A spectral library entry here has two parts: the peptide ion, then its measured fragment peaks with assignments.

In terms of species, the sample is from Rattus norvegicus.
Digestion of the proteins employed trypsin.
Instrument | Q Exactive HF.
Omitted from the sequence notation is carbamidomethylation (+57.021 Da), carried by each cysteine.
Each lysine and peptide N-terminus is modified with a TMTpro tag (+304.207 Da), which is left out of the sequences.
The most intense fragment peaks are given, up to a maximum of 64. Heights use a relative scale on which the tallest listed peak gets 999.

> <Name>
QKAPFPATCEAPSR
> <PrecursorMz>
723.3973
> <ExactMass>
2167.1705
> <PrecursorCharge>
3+
       m/z       Int. annotation
--------------------------------
   110.071         33
   175.119         45         y1
   228.098         31
   230.170         81
   233.180         34
   305.215         64 cleaved tag
   323.225         50
   342.177         49      y3-17
   359.204         40         y3
   376.252         60
   388.288         37
   430.241        107         y4
   433.272         48         b1
   451.320         64
   505.295         90
   538.352         68
   588.299         34
   634.337        145
   667.395         69
   709.452         35
   763.379        140
   776.478         36
   780.489         31
   781.494         48
   820.405         60
   865.576         76         b2
   877.422         42
   891.398         43         y8
   892.507         88
   908.617         49         a3
   936.612        178         b3
   946.443         40
   961.528        111
   988.451        343         y9
  1024.613         57
  1047.491         81
  1057.474         32
  1075.487        113
  1089.622         32
  1135.521         46        y10
  1152.739         93         a5
  1180.734        178         b5
  1204.529         54
  1232.574        396        y11
  1261.671         84
  1303.611        125        y12
  1348.823         31         b7
  1359.648         51
  1360.741         44
  1471.771         33
  1579.795         48
  1735.914         71        y13
  1738.946         45        b10
  1782.887         36
  1846.902         87
  1852.931         49
  1855.930         63
  1856.940        184
  1939.013         48
  1990.017         45
  1995.033         59
  2007.040        368
  2012.056        999
  2168.178        723       prec
Probability correct: 99%

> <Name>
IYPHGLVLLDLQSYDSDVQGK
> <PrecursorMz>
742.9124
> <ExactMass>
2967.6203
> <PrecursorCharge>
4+
       m/z       Int. annotation
--------------------------------
   110.071         73 immonium H
   120.081         95
   136.076        190 immonium Y
   159.092         31
   175.119         29
   203.066         24 internal-DS
   223.108         54 internal-SY-28
   230.170         56
   251.103         36 internal-SY
   279.098         27 internal-YD
   305.215         62 cleaved tag
   323.225         34
   348.257         25
   356.146         32
   366.130         32 internal-SYD
   388.288         42
   418.299         40         b1
   451.320        202         y1
   508.342        399         y2
   550.389         33
   581.363         81         b2
   618.391         75      y3-18
   619.374        146      y3-17
   622.390         27
   636.401        254         y3
   721.348         27
   735.470         42         y4
   815.475         97         b4
   872.496        187         b5
   914.507         47
   952.608         50
   957.585         61         a6
   979.580         26
   985.580        265         b6
  1056.654         68         a7
  1084.648        428         b7
  1132.642         27
  1148.727         41
  1169.741         26         a8
  1197.733        328         b8
  1249.780         34
  1287.760         89
  1310.817        126         b9
  1333.745         26
  1350.830        102
  1353.758         33
  1400.846         37
  1425.844        999        b10
  1510.932         34        a11
  1538.929        175        b11
  1555.957         51
  1576.925         30
  1666.988        132        b12
  1705.963        133
  1736.007        144     b13-18
  1754.018         63        b13
  1819.052         33
  2032.109         27        b15
  2216.149         31     b17-18
  2227.143         81
  2227.300         92
  2234.170         60        b17
  2809.576         32
  2967.751         29
Probability correct: 99%

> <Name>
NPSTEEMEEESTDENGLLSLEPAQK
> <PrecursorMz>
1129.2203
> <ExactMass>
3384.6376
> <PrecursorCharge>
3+
       m/z       Int. annotation
--------------------------------
   136.076         27
   138.055         50
   201.123         30 internal-LS
   204.087         45
   216.098         26
   230.170         30
   259.093         28 internal-EE
   297.156         22 internal-PAQ
   305.215         32 cleaved tag
   388.289         22
   416.142         22 internal-DENG
   419.258        260         b1
   451.320        178         y1
   541.346         45
   562.352         33      y2-17
   579.380        115         y2
   583.305         29
   603.342         56         b3
   604.222         31
   650.416         72         y3
   704.390         70         b4
   712.348         36
   746.466         21
   747.469        999         y4
   815.422         25      b5-18
   833.432        122         b5
   841.390         72
   858.500        111      y5-18
   876.511        198         y5
   898.411         38
   955.433         41
   962.475        261         b6
   973.647         23
   989.596         91         y6
  1012.454         30
  1076.628        219         y7
  1093.516        211         b7
  1141.497         67
  1157.769         55
  1189.711        111         y8
  1204.546         21      b8-18
  1222.558        256         b8
  1270.541         51
  1333.588         23      b9-18
  1351.602        188         b9
  1369.850        245
  1385.568         53
  1462.629         26     b10-18
  1480.644        221        b10
  1498.891         72
  1549.666         28     b11-18
  1567.678         61        b11
  1597.959         21
  1628.653         30
  1650.715         39     b12-18
  1699.008         65
  1783.749         34        b13
  1911.088        251
  2021.127         79
  2047.835         25
  2065.844         79     b16-18
  2083.857        320        b16
  2149.190         32
  3385.886         63
Probability correct: 99%

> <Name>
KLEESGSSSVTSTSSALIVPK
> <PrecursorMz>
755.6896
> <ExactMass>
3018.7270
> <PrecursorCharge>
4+
       m/z       Int. annotation
--------------------------------
   110.071         28
   171.076         35 internal-TS-18
   189.087         23 internal-TS
   230.170         32
   240.098         23
   258.108         17
   305.214         32 cleaved tag
   323.225         23
   388.288         34
   451.320        150         y1
   547.370         34
   548.373        999         y2
   647.442        186         y3
   760.526         67         y4
   873.608         19         y5
   979.643         19         b3
  1108.687         44         b4
  1195.717         28         b5
  1237.682         19
  1252.740         53         b6
  1321.762         25      b7-18
  1339.772        101         b7
  1390.783         17
  1408.793         67      b8-18
  1419.788         20
  1426.805        112         b8
  1437.796         18
  1459.803         19
  1477.815         99
  1485.842         22         a9
  1491.853         36
  1495.825        335      b9-18
  1513.836        372         b9
  1584.912         49        a10
  1594.894        309     b10-18
  1612.904        518        b10
  1669.938         37
  1677.929         32
  1685.956         17        a11
  1695.941        182     b11-18
  1713.952        598        b11
  1736.948         30
  1764.962        111
  1782.973        299     b12-18
  1800.984        115        b12
  1839.998         24
  1847.998         20
  1866.011         69
  1884.022        200     b13-18
  1902.033         47        b13
  1935.034         22
  1953.044         63
  1971.054        139     b14-18
  1989.066         36        b14
  2004.053         64
  2022.065         53
  2040.075         87
  2058.086        129     b15-18
  2076.096         44        b15
  2093.102         26
  2111.111         62
  2129.123        168     b16-18
  2147.135         91        b16
  2260.219         35        b17
Probability correct: 99%

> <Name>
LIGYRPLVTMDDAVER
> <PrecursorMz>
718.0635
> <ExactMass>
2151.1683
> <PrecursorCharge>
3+
       m/z       Int. annotation
--------------------------------
   110.071         54
   112.087         23 immonium R-17
   115.087         23
   116.071         17
   120.081         27
   136.076         46 immonium Y
   158.092         18      y1-17
   175.119        166         y1
   183.149         23
   211.144         16
   230.171         31
   269.124         19
   276.167         26
   287.135         22      y2-17
   305.214         25 cleaved tag
   323.225         29
   404.283         16
   418.299         42         b1
   451.320         31
   474.267        186         y4
   531.383         32         b2
   535.324         16
   588.404         41         b3
   589.294        127         y5
   647.405         20
   675.400         57
   704.321         17         y6
   747.430         17
   835.361         26         y7
   879.570         17         a5
   890.542         44      b5-17
   907.568         60         b5
   936.409         85         y8
   987.595         22      b6-17
  1035.478         51         y9
  1148.557         27        y10
  1216.774         22         b8
  1245.615        205        y11
  1261.626         16
  1317.822         24         b9
  1384.690         20     y12-17
  1402.753         40
  1407.768         72
  1517.777         57
  1522.794        104
  1563.890         75        b11
  1604.775         34     y14-17
  1621.795         20        y14
  1678.916        229        b12
  1734.883         41        y15
  1749.952        109        b13
  1821.941         28
  1849.022         32        b14
  1920.004         19
  1923.012         35
  1949.022         29
  1953.027         22
  1974.017         56
  1978.037        147
  1991.038        519
  1996.053        999
  2020.037         41
  2023.046        104
  2152.176        880       prec
Probability correct: 99%